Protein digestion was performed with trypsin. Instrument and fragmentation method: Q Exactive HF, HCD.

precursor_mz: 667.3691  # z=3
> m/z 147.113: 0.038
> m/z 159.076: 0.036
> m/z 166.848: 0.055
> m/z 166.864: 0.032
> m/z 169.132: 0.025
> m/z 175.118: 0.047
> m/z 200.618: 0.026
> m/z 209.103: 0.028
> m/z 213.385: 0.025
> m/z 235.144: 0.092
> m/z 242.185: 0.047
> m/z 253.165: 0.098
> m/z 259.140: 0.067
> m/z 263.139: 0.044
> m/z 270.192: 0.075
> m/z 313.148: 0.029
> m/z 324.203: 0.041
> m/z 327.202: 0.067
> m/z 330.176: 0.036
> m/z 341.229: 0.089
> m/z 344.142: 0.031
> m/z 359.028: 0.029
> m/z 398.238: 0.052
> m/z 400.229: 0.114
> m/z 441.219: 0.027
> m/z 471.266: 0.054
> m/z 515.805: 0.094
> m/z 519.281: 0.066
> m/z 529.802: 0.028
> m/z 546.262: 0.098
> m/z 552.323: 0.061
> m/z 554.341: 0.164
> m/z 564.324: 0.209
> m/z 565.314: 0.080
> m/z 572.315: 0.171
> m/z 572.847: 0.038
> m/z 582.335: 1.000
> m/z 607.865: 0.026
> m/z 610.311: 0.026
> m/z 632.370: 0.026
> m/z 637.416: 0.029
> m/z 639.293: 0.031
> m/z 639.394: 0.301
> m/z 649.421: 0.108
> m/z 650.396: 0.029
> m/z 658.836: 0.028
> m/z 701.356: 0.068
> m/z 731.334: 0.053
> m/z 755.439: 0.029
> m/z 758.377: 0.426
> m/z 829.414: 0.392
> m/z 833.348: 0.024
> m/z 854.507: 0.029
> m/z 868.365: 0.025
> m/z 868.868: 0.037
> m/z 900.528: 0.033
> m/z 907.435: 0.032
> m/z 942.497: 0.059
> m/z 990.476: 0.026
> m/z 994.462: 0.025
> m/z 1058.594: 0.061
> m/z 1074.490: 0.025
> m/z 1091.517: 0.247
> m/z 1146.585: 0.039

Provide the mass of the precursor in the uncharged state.
1999.085 Da = 3 × (m/z − 1.00728).

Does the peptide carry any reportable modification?
No, none.

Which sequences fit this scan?
ASGSKKPVVGFIAGETAPAGR [secure]

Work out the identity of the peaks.
y8 at 758.38; y9 at 829.41; y6 at 572.32; y4 at 400.23; y7 at 701.36; b11 at 1058.59; y10 at 942.50; y5 at 471.27; y1 at 175.12; y12 at 1146.59; b2 at 159.08; b9 at 854.51; b8 at 755.44; b11^2+ at 529.80; y4^2+ at 200.62

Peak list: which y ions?
y1, y4, y5, y6, y7, y8, y9, y10 and y12.

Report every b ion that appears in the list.
b2, b8, b9 and b11.

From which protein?
Succinate--CoA ligase [ADP-forming] subunit alpha (sucD, A0A1H4RTW8, Maribacter dokdonensis), residues 224 to 244.

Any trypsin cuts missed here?
The chain stayed uncut after K5, which makes 1.